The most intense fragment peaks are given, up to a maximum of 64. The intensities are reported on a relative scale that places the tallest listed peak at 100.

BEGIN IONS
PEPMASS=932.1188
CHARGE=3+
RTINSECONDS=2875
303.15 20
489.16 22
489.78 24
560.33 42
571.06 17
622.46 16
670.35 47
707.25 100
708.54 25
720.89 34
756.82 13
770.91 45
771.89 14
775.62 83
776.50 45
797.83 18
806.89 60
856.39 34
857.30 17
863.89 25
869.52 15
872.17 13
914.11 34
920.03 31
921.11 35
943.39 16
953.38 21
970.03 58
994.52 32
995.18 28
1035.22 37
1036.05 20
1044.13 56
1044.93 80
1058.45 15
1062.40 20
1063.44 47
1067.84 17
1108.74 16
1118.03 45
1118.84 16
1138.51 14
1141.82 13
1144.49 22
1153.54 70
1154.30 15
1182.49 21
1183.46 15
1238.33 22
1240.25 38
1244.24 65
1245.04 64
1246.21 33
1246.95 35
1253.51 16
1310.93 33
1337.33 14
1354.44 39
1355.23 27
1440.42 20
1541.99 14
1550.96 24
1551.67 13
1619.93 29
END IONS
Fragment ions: 303.15 -> y2 | 489.16 -> y3 | 560.33 -> y4 | 707.25 -> y5 | 953.38 -> y7 | 1182.49 -> y9 | 1253.51 -> y10 | 1354.44 -> y11 | 1550.96 -> y13 | 775.62 -> y13++ | 970.03 -> y17++ | 1063.44 -> y18++ | 571.06 -> b5 | 670.35 -> b6 | 856.39 -> b7 | 943.39 -> b8 | 1058.45 -> b9 | 1440.42 -> b13 | 720.89 -> b13++ | 806.89 -> b15++ | 863.89 -> b16++ | 995.18 -> b18++ | 1044.93 -> b19++ | 1118.03 -> b20++ | 1153.54 -> b21++ | 1246.95 -> b22++ | 1310.93 -> b23++ | 797.83 -> b15-H2O++ | 1144.49 -> b21-H2O++ | 857.30 -> b7 isotope | 1183.46 -> y9 isotope
Candidate: LRDDAVWSN[Deamidated]GEPVTANDFVFAWQR (prob. 90%)
PTMs: deamidation on N9
Precursor mass error: +7.1 ppm
Share of listed intensity explained: 56%
Bonds covered: 17 of 23
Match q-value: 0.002
From protein: Peptide/nickel transport system substrate-binding protein/oligopeptide transport system substrate-binding protein (C8U37_10839, A0A2T5IKX0)
Location: 106-129
Observed mass: 2793.335 Da
Order taken from the database: L1-A5, G10-E11, P12-V13

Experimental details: The sample originates from Trichococcus patagoniensis. Sample conditions: strain: DSM 18806T; material: cells; treatment: growth at 0 °C; extract: French press lysate, in-gel tryptic digest; fraction: gel slice b. The digestion used trypsin. Fragmentation: CID; instrument: LTQ Orbitrap. Fragment tolerance: 0.5 m/z.